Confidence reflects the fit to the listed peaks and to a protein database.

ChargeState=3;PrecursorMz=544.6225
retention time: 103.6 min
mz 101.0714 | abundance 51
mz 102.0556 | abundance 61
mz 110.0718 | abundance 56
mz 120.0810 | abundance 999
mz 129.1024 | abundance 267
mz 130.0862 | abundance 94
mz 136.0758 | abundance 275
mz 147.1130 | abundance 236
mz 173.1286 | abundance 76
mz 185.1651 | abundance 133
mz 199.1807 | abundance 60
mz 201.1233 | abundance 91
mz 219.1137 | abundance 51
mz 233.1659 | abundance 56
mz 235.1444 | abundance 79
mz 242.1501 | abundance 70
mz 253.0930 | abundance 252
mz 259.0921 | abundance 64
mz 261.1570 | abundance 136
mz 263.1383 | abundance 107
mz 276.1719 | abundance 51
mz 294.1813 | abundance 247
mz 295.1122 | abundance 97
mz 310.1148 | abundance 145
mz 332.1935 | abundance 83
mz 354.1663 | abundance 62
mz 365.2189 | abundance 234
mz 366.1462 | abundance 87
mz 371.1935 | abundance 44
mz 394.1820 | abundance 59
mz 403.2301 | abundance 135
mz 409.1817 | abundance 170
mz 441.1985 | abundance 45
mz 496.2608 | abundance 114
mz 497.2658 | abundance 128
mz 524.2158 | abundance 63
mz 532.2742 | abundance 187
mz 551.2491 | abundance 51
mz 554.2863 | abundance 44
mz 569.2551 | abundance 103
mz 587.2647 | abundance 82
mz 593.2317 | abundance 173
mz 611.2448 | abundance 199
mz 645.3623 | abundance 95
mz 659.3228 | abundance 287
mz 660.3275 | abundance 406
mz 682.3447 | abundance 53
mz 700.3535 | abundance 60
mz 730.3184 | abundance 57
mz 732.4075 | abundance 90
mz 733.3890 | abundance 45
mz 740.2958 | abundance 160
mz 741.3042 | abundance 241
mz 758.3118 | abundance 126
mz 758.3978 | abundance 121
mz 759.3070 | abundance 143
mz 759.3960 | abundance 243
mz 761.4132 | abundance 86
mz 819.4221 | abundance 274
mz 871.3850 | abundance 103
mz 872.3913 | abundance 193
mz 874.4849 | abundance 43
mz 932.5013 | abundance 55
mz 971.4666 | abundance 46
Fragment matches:
y1: 147.1130
y2: 261.1570
y3: 332.1935
y4: 403.2301
y5: 532.2742
y6: 645.3623
y8: 819.4221
y9: 932.5013
b2: 259.0921
b5: 587.2647
b6: 700.3535
y1-H2O: 129.1024
y1-NH3: 130.0862
b3-H2O: 354.1663
b5-H2O: 569.2551
b6-H2O: 682.3447
a1: 102.0556
int. ELQ: 371.1935
imm Q: 101.0714
Top candidate: EELQSLISSLEAANK
Reliability: 99%
Calculated mass: 1630.8414 Da
Error: +2.6 ppm
Cleavages seen: 10 of 14
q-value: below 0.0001
Order not fixed by the main ion series: L3-S5

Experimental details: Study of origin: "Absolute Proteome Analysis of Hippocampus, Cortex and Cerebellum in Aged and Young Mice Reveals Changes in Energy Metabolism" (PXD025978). The sample is from Mus musculus. The proteins underwent trypsin digestion. Instrument: Q Exactive HF (fragmentation by HCD).